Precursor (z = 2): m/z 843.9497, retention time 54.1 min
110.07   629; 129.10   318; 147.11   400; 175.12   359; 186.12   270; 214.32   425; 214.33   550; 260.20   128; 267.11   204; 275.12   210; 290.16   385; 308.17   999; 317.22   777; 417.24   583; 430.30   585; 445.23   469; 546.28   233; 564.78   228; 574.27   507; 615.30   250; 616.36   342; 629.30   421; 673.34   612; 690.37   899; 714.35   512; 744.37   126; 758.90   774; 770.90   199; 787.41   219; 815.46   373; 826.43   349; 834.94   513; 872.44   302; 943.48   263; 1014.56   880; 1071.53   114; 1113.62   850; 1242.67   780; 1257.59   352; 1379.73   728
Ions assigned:
  110.07 imm(H)
  129.10 y1-H2O
  147.11 y1
  260.20 y2
  267.11 int. HE
  275.12 int. HH
  290.16 b3-H2O
  308.17 b3
  317.22 y3
  417.24 a4
  430.30 y4
  445.23 b4
  546.28 a5
  564.78 b11++
  574.27 b5
  616.36 y6
  629.30 b12++
  673.34 b6
  690.37 y13++
  714.35 b14++
  744.37 b7
  758.90 y14++
  770.90 b15++
  787.41 y15++
  815.46 y8
  834.94 p-H2O++
  872.44 b8
  943.48 b9
  1014.56 y10
  1071.53 b10
  1113.62 y11
  1242.67 y12
  1257.59 b12
  1379.73 y13
ID: LGHHEVAQAQGEIGIK, 0.99
Molecular formula: C73H119N23O23
Theoretical neutral mass: 1685.8849 Da
Backbone bonds with an ion: 15 of 15
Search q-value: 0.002
Neutral mass: 1685.885 Da
Peptide ends: one end was not made by the enzyme
Order not shown by the fragments: none

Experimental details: The sample: organism: microbial mat metagenome (Epsilon- and Gammaproteobacteria); material: filamentous microbial biofilm; setting: shallow-water marine gas vent, about 3 m depth; extract: total protein, Laemmli buffer and urea, in-gel trypsin digest; method: label-free nanoLC-MS/MS, C18, Q Exactive HF, data-dependent acquisition. Digestion protease: trypsin.